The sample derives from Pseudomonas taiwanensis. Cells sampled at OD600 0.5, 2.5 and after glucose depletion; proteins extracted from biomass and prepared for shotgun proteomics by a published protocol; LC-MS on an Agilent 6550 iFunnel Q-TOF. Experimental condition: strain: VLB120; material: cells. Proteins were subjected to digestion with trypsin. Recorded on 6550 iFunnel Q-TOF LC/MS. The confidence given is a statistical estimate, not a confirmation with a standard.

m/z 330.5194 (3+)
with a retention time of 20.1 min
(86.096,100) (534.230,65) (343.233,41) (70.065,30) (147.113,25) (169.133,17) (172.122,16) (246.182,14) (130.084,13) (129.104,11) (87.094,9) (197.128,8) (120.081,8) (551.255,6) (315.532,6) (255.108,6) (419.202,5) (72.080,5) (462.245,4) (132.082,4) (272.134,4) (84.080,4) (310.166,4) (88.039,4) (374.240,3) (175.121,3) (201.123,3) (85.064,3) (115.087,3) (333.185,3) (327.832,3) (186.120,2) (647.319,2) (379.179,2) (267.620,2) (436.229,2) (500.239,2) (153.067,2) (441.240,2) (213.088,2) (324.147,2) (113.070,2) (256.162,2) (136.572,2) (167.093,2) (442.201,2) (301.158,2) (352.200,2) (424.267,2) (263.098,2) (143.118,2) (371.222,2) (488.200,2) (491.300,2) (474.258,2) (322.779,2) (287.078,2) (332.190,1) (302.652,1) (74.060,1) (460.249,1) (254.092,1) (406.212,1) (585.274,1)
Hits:
#1 DRFDIPVK (90%)
Calculated monoisotopic mass: 988.5342 Da; Precursor error: +2.2 ppm; Share of listed intensity explained: 78%; Backbone bonds with an ion: 6 of 7; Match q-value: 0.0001; Protein: Pyruvate dehydrogenase E1 component (aceE, A0A7L9GIR8); Protein positions: 415-422; Residues whose order the peaks leave open: D1-R2
Matched peaks:
- imm P, 70.065
- imm V, 72.080
- y1++, 74.060
- imm K-NH3, 84.080
- imm L/I, 86.096
- a1, 88.039
- imm F, 120.081
- y1-H2O, 129.104
- y1-NH3, 130.084
- b2++, 136.572
- y1, 147.113
- internal-PV-CO, 169.133
- y3++, 172.122
- internal-PV, 197.128
- y2, 246.182
- b2-NH3, 255.108
- b4++, 267.620
- b2, 272.134
- y3, 343.233
- b3, 419.202
- b4, 534.230
- b5, 647.319